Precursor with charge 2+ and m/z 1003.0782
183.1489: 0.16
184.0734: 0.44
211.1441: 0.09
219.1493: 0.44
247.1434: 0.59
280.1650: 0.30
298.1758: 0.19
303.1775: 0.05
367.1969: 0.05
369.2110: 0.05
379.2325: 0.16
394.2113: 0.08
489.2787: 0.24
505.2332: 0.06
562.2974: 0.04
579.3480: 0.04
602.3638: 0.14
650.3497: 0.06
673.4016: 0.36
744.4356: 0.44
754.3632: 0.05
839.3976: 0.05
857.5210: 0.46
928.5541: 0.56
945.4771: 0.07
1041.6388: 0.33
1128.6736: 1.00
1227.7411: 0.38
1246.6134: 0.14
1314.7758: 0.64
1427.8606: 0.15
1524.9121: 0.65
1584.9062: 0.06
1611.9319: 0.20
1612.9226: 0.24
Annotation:
  303.1775 y3+
  489.2787 y5+
  602.3638 y6+
  673.4016 y7+
  744.4356 y8+
  857.5210 y9+
  928.5541 y10+
  1041.6388 y11+
  1128.6736 y12+
  1227.7411 y13+
  1314.7758 y14+
  1427.8606 y15+
  1524.9121 y16+
  1611.9319 y17+
  247.1434 b2+
  394.2113 b3+
  219.1493 a2+
  183.1489 internal PL-CO
  211.1441 internal PL
  280.1650 internal SPL-H2O
  298.1758 internal SPL
  1612.9226 y17+ isotope
Candidate: VFFSPLSVSLALAALSVGAR
ID confidence: 99%
Modified residues: none
Molecular formula: C94H153N23O25
Theoretical neutral mass: 2004.1408 Da
Mass error: +0.5 ppm
Bonds covered: 15 of 19
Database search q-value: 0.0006
Source protein: Thyroxine-binding globulin (LOC106580072, A0A1S3NL72)
Residues: 94-113
Organism: Salmo salar

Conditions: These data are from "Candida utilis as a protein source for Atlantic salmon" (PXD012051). The sample comes from Salmo salar. Conditions of this sample: material: blood plasma. Proteins were proteolysed with trypsin. Note that the instrument was Q Exactive.